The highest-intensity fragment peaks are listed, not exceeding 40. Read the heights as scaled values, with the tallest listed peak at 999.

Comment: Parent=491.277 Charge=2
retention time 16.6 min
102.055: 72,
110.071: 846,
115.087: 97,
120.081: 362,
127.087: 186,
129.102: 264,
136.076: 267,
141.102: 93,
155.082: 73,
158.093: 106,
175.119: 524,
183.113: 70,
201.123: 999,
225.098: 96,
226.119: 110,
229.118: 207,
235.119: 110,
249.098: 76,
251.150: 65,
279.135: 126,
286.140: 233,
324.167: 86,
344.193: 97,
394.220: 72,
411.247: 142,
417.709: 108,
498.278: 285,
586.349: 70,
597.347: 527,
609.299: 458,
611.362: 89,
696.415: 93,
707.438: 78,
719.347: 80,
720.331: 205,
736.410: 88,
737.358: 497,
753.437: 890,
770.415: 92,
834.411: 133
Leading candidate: DIGVVSHVR
P(correct): 0.99
Other candidates: none close
Modifications: none; Calculated monoisotopic mass: 980.5403 Da; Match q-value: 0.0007; Source protein: Allantoate amidinohydrolase (O3P69_005673, A0AAW0U817); Protein positions: 356-364; Neutral mass: 980.539 Da; Order taken from the database: D1-I2, H7-V8
Explained peaks:
201.12 → a2
753.44 → y7
110.07 → immonium H
597.35 → y5
175.12 → y1
498.28 → y4
286.14 → b3
229.12 → b2
411.25 → y3
158.09 → y1-NH3
225.10 → internal SH
696.42 → y6
736.41 → y7-NH3
324.17 → internal VSH
394.22 → y3-NH3

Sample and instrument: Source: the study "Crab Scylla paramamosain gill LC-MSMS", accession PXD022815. Taxon: Scylla paramamosain. For digestion, trypsin was used. MS/MS on Orbitrap Fusion Lumos, fragmentation by HCD.